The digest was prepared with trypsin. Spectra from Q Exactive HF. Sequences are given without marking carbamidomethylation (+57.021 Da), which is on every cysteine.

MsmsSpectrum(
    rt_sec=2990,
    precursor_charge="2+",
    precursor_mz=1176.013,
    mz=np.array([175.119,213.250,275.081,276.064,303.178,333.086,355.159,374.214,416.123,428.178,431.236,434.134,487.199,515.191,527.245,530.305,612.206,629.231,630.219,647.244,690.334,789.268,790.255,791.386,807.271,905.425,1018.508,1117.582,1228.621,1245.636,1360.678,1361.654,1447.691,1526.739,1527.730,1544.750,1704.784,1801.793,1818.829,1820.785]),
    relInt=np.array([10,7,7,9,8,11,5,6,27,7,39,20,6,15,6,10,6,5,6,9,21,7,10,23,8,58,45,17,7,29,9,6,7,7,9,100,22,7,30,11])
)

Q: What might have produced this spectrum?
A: {"CDGTVNCPSDQVINTCVGAQR": 0.99}

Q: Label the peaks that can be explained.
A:
175.12 y1
303.18 y2
374.21 y3
431.24 y4
530.31 y5
690.33 y6
791.39 y7
905.43 y8
1018.51 y9
1117.58 y10
1245.64 y11
1360.68 y12
1447.69 y13
1544.75 y14
1704.78 y15
1818.83 y16
276.06 b2
333.09 b3
434.13 b4
647.24 b6
807.27 b7
1228.62 y11-NH3
1526.74 y14-H2O
1527.73 y14-NH3
1801.79 y16-NH3
416.12 b4-H2O
515.19 b5-H2O
629.23 b6-H2O
630.22 b6-NH3
789.27 b7-H2O
790.26 b7-NH3
275.08 int NC
428.18 int PSDQ
527.25 int PSDQV

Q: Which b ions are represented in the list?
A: b2, b3, b4, b6 and b7.

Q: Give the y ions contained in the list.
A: y1, y2, y3, y4, y5, y6, y7, y8, y9, y10, y11, y12, y13, y14, y15 and y16.